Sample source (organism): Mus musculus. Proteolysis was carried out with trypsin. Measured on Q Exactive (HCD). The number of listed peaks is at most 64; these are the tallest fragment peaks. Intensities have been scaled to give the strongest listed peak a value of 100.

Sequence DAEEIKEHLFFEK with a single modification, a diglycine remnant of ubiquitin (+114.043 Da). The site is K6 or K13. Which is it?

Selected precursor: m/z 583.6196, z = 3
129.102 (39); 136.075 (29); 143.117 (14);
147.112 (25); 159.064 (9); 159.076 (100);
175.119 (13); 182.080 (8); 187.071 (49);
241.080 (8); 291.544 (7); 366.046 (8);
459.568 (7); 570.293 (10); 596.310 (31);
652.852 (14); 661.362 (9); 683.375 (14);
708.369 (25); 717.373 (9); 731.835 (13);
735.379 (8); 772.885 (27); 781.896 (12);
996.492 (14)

What is seen for y1 at 147.112, y4 at 570.293 and y5 at 683.375 fits K6 and does not fit K13. The position is K6, as in DAEEIK(gg)EHLFFEK.

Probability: 99%
Annotated peaks:
159.08  a2
187.07  b2
129.10  y1-H2O
596.31  y8++
772.89  y11-H2O++
147.11  y1
708.37  y10-H2O++
683.38  y5
652.85  y9++
781.90  y11++
570.29  y4
717.37  y10++